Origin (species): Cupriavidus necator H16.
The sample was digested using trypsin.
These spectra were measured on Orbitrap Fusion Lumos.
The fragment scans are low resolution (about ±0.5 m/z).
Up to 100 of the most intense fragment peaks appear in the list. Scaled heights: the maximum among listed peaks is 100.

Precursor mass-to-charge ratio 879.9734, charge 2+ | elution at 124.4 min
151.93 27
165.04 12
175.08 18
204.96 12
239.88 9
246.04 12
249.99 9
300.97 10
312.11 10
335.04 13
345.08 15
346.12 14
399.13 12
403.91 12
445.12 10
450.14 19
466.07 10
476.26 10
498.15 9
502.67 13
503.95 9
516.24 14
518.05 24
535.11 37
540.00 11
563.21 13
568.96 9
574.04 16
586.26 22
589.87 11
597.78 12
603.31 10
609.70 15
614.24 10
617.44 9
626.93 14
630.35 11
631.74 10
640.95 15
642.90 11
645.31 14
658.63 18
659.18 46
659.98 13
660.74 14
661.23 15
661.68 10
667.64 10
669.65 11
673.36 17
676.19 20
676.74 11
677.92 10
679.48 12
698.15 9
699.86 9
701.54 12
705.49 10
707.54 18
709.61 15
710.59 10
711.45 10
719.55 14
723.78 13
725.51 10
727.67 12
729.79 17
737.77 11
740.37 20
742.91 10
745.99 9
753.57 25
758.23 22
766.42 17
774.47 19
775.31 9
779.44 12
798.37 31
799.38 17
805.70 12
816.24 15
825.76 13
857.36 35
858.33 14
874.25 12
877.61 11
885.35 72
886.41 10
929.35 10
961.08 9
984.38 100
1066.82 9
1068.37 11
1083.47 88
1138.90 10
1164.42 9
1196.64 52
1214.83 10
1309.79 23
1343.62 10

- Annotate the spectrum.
  - 175.08: y1
- 249.99: a2
- 335.04: b3
- 450.14: b4
- 535.11: a5
- 563.21: b5
- 586.26: y6
- 659.18: b6-17
- 659.98: b6-17 M+1
- 676.19: b6
- 758.23: b7-17
- 775.31: b7
- 798.37: y8
- 799.38: y8 M+1
- 857.36: b8-17
- 858.33: b8-17 M+1
- 885.35: y9
- 886.41: y9 M+1
- 984.38: y10
- 1083.47: y11
- 1196.64: y12
- 1309.79: y13

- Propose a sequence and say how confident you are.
  NYGDLLVVSPDVGGVVR
Estimated confidence: high